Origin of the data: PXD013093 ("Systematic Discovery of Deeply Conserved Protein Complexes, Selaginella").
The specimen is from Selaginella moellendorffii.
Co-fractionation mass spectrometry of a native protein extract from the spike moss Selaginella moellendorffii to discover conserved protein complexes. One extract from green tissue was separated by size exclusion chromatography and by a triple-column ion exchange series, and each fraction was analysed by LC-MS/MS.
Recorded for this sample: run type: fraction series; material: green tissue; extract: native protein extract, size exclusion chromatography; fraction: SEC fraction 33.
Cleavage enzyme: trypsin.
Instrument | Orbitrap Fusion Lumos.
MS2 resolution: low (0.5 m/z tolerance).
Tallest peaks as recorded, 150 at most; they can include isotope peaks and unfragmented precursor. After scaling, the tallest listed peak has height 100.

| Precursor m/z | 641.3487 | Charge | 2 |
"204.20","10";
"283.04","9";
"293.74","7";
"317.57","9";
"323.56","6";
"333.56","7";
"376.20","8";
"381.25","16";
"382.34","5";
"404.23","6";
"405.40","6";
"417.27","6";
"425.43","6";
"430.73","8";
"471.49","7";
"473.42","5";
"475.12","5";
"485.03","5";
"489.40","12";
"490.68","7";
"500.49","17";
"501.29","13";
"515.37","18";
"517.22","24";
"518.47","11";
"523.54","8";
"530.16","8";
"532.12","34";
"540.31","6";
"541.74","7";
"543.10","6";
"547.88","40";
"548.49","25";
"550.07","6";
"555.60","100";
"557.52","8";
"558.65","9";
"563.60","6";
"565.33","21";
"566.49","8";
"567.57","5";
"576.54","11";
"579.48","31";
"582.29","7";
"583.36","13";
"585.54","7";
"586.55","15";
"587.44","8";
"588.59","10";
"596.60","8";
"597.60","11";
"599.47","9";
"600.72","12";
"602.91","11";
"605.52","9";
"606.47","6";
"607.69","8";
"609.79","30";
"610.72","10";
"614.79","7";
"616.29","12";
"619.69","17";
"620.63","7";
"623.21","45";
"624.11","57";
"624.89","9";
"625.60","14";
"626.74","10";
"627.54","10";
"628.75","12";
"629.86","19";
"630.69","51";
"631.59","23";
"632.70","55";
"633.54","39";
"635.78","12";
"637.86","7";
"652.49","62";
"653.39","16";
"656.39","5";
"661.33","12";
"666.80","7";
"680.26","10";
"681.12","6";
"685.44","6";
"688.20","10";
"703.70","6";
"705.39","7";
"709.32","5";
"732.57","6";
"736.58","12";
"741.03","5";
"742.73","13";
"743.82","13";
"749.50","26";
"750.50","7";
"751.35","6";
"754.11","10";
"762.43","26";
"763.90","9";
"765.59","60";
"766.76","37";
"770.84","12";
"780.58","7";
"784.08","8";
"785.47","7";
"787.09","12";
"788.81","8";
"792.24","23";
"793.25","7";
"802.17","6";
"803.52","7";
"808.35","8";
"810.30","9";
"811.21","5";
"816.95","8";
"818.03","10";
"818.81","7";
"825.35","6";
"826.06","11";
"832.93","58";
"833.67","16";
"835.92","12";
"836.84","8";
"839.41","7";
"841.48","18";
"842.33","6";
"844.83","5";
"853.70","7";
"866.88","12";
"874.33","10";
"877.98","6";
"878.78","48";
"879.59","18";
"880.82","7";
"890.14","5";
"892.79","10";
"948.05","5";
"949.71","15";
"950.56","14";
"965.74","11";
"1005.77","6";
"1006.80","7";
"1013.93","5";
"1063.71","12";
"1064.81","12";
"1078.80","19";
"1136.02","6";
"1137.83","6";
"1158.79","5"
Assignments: 204.20 is y(2) +GK | 565.33 is y(5) +TM[Oxidation]I | 652.49 is y(6) +S | 765.59 is y(7) +L | 878.78 is y(8) +L | 949.71 is y(9) +A | 1063.71 is y(10) +N | 404.23 is b(4) | 630.69 is b(6) +LL | 965.74 is b(9) +STM[Oxidation] | 1078.80 is b(10) +I | 500.49 is b(5)-NH3 | 489.40 is a(5) | 632.70 is prec-H2O²⁺ | 566.49 is y(5) iso1 | 631.59 is b(6) iso1 | 653.39 is y(6) iso1 | 766.76 is y(7) iso1 | 879.59 is y(8) iso1
Candidate sequences:
#1 FANALLSTM[Oxidation]IGK 99%
Modified residues: oxidation on M9; Elemental formula: C57H96N14O17S; Calculated monoisotopic mass: 1280.6799 Da; Precursor mass error: +2.3 ppm; Intensity explained: 24%; Backbone bonds with an ion: 8 of 11; Precursor neutral mass: 1280.683 Da